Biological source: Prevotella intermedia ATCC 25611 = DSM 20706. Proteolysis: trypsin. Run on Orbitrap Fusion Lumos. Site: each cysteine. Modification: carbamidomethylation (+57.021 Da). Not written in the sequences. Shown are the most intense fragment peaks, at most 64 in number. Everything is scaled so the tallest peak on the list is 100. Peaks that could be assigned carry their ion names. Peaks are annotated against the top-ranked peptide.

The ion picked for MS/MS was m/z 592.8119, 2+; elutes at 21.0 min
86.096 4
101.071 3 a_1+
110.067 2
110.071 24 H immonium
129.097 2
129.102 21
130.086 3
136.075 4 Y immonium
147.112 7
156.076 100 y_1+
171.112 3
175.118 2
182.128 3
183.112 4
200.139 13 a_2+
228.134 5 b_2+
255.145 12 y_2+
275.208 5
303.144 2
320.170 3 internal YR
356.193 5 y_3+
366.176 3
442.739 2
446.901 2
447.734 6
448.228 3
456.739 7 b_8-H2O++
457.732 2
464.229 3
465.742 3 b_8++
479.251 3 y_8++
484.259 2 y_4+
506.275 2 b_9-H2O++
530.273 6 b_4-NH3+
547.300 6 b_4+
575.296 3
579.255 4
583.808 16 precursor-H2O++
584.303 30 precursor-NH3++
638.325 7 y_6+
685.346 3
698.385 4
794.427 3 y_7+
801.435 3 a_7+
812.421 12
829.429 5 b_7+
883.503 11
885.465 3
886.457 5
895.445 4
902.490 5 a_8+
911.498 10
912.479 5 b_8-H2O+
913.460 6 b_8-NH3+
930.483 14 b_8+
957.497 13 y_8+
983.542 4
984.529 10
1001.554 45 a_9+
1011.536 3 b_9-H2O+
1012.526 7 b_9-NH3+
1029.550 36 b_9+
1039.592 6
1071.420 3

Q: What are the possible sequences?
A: QVYRPGQTVH [confident]

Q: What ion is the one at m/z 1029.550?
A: What appears at m/z 1029.550 is b_9+, namely the first 9 residues (QVYRPGQTV), charge 1+.

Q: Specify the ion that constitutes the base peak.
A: The ion y_1+ accounts for m/z 156.076: the last residue (H), charge 1+.